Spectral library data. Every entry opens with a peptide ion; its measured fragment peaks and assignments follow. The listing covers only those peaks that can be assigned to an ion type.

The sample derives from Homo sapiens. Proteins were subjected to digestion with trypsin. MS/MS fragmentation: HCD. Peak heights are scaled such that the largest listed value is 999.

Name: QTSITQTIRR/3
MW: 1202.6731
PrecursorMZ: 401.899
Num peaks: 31
101.072 47 a1
112.087 30 imm(R-NH3)
157.109 11 y1-H2O
173.129 120 SI-CO internal
175.119 110 y1
201.124 25 SI internal
202.119 20 a2
212.103 41 b2-H2O
213.087 36 b2-NH3
230.114 37 b2
273.179 22 y4(2+)
328.695 16 y5-NH3(2+)
337.209 68 y5(2+)
378.727 14 y6-H2O(2+)
379.220 13 y6-NH3(2+)
387.733 795 y6(2+)
395.895 999 parent-H2O(3+)
412.219 13 b4-H2O
427.277 17 y3-NH3
435.270 26 y7-H2O(2+)
444.275 221 y7(2+)
478.785 30 y8-H2O(2+)
487.791 697 y8(2+)
506.283 16 b9-H2O(2+)
515.288 19 b9(2+)
528.326 42 y4-NH3
529.310 26 y9-H2O(2+)
538.315 187 y9(2+)
545.352 19 y4
656.386 24 y5-NH3
757.432 38 y6-NH3
Chance of being right: 0.99